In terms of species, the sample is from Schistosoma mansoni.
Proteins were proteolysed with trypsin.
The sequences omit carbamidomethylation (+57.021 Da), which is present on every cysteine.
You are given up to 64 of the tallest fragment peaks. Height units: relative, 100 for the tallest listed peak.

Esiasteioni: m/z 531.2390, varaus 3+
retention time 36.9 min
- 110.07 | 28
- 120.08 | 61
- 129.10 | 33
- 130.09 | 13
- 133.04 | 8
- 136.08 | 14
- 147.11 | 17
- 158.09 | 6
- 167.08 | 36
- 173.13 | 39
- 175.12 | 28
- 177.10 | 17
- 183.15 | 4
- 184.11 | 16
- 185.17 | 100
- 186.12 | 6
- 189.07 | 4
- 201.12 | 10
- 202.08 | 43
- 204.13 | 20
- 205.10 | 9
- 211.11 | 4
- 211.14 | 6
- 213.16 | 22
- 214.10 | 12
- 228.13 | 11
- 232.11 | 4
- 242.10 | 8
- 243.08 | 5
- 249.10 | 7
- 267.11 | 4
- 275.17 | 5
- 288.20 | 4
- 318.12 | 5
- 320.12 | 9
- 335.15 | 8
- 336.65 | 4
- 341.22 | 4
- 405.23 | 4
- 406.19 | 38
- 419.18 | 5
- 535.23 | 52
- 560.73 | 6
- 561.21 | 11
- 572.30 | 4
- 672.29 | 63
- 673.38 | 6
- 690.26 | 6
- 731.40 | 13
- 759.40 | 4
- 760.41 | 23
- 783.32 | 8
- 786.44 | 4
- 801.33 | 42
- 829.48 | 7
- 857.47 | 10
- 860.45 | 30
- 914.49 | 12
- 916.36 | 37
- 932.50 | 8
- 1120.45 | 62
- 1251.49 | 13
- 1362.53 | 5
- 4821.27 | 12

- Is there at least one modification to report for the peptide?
  No.

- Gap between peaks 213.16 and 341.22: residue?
  The gap is 128.06, which matches glutamine (Q), residue mass 128.06.

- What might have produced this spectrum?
  LVQMGFDEHEACR - 0.99

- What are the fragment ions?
    110.07 immonium H
  120.08 immonium F
  133.04 immonium C(cam)
  158.09 y1-NH3
  175.12 y1
  177.10 internal GF-CO
  185.17 a2
  189.07 internal MG
  205.10 internal GF
  213.16 b2
  228.13 internal VQ
  249.10 internal EH-H2O
  267.11 internal EH
  318.12 y2-NH3
  320.12 internal GFD
  335.15 y2
  336.65 y5++
  341.22 b3
  406.19 y3
  535.23 y4
  560.73 y9++
  672.29 y5
  783.32 y6-H2O
  801.33 y6
  916.36 y7
  1120.45 y9
  1251.49 y10
  1362.53 y11-NH3

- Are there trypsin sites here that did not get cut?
  The peptide contains none.

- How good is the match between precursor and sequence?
  Calc. m/z 531.2379, error +2.1 ppm.

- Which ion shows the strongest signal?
  The peak at m/z 185.17 comes from a2, that is, the first 2 residues (LV), charge 1+, minus CO.

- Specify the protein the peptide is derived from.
  E2 ubiquitin-conjugating enzyme (A0A3Q0KIF4), residues 201 to 213.